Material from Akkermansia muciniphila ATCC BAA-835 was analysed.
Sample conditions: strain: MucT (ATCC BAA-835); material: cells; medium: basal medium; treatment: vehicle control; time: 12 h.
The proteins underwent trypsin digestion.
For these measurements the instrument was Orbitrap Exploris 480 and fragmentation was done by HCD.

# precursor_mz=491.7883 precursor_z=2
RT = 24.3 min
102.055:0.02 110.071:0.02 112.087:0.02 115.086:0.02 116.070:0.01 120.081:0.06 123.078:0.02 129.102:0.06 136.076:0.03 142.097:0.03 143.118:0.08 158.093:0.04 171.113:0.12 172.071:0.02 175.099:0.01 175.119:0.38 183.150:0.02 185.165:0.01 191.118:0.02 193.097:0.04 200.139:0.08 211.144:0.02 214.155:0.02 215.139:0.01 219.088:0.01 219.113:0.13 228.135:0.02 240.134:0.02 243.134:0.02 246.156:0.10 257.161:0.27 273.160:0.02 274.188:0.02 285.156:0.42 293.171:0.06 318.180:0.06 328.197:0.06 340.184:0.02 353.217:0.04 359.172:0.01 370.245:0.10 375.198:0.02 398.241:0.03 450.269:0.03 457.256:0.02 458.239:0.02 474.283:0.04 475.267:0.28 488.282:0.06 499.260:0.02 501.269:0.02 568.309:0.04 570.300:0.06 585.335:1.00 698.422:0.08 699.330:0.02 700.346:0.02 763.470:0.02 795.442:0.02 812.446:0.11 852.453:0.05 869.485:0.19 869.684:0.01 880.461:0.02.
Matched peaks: 102.06 [immonium E], 112.09 [immonium R-NH3], 143.12 [a2], 158.09 [y1-NH3], 171.11 [b2], 172.07 [internal-GN], 175.12 [y1], 183.15 [internal-LP-CO], 200.14 [internal-NL-CO], 211.14 [internal-LP], 215.14 [internal-LE-CO], 228.14 [internal-NL], 243.13 [internal-LE], 246.16 [y2], 257.16 [a3], 285.16 [b3], 293.17 [y5(2+)], 340.18 [internal-PLE], 370.25 [a4], 375.20 [y3], 398.24 [b4], 488.28 [y4], 568.31 [y5-NH3], 585.34 [y5], 698.42 [y6], 795.44 [y7-NH3], 852.45 [y8-NH3], 869.49 [y8]
Matches:
- LGNLPLEAR (confident)
Modifications: none | Calculated monoisotopic mass: 981.5607 Da | Matched intensity: 70% | Bond coverage: 8 of 8 | Source protein: DUF58 domain-containing protein (Amuc_2120, B2UPQ1) | Taxon: Akkermansia muciniphila | Measured neutral mass: 981.562 Da | Residues whose order the peaks leave open: none